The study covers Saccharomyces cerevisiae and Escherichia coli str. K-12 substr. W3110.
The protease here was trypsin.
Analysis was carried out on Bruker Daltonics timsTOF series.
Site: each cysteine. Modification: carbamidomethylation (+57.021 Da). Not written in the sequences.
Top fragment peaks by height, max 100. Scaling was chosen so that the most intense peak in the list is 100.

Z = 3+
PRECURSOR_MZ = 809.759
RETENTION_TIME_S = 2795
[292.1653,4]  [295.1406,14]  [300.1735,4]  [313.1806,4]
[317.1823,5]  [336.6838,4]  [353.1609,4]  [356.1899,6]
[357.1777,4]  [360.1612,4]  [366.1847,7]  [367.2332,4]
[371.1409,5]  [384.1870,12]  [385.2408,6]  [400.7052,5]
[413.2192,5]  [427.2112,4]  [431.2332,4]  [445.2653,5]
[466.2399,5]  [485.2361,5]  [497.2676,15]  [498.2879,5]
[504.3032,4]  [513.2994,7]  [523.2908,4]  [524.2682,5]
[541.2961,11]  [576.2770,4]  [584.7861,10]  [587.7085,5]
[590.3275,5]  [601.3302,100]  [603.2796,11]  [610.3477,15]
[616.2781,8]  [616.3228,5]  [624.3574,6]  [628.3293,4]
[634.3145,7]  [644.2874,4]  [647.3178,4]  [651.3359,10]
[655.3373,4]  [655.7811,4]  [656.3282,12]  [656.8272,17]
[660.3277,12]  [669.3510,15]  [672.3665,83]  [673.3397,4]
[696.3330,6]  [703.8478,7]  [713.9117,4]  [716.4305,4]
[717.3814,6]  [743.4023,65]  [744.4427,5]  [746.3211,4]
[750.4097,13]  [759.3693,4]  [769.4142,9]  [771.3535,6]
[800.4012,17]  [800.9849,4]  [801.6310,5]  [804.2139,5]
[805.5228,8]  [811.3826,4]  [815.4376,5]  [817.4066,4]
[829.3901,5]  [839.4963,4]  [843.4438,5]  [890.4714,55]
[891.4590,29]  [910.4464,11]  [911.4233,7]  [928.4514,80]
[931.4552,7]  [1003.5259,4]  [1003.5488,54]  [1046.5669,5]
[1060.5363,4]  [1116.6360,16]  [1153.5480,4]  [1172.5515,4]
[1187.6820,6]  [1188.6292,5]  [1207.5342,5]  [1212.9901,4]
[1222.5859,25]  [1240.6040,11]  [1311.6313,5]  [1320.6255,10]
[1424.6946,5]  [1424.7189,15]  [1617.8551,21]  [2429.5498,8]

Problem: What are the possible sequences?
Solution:
  QALVEQMQPGSAALIFAAPEVTR | confident, 99%

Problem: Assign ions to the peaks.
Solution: y5 at 601.3302, y6 at 672.3665, b8 at 928.4514, y7 at 743.4023, y8 at 890.4714, y9 at 1003.5488, b12-H2O at 1222.5859, b7 at 800.4012, y10 at 1116.6360, internal-PGSAAL at 497.2676, b14 at 1424.7189, b6 at 669.3510, y15²⁺ at 750.4097, internal-PGSAA at 384.1870, b12 at 1240.6040, b5 at 541.2961, b8-H2O at 910.4464, b6-H2O at 651.3359, a5 at 513.2994, b8-NH3 at 911.4233, y11 at 1187.6820, b13 at 1311.6313, b5-NH3 at 524.2682, b5-H2O at 523.2908, internal-VEQ at 357.1777, y5-H2O²⁺ at 292.1653, y6-NH3 at 655.3373, y6²⁺ at 336.6838

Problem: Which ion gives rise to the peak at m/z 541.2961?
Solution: m/z 541.2961: b5, the first 5 residues (QALVE), charge 1+.

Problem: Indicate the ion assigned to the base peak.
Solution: The peak at m/z 601.3302 is assigned to y5, which represents the last 5 residues (PEVTR), charge 1+.

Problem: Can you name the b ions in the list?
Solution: b5, b6, b7, b8, b12, b13 and b14.